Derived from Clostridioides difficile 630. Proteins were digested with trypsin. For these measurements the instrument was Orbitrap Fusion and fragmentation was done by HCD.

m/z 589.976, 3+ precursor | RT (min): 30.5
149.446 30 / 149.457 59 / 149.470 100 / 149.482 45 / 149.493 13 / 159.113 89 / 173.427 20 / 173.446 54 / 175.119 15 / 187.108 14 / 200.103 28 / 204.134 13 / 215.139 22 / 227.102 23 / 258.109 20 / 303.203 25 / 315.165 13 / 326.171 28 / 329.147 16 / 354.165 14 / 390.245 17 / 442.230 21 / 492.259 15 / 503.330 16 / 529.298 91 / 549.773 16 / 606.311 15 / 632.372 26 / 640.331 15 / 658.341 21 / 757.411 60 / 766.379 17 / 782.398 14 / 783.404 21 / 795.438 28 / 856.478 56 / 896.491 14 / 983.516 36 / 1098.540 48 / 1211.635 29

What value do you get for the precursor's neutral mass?
Mass (neutral) 1766.906 Da, computed as (m/z − 1.00728) × 3.

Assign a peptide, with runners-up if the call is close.
1. SVQEIIDSTYEISKR [near certain]

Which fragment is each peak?
mz,ion
175.119,y1
390.245,y3
503.330,y4
632.372,y5
795.438,y6
896.491,y7
983.516,y8
492.259,y8++
1098.540,y9
549.773,y9++
1211.635,y10
606.311,y10++
187.108,b2
315.165,b3
782.398,y13-H2O++
159.113,a2

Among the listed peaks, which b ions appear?
b2 and b3.

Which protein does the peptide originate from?
Protein translocase subunit SecA 2 (secA2, Q183M9), residues 682 to 696.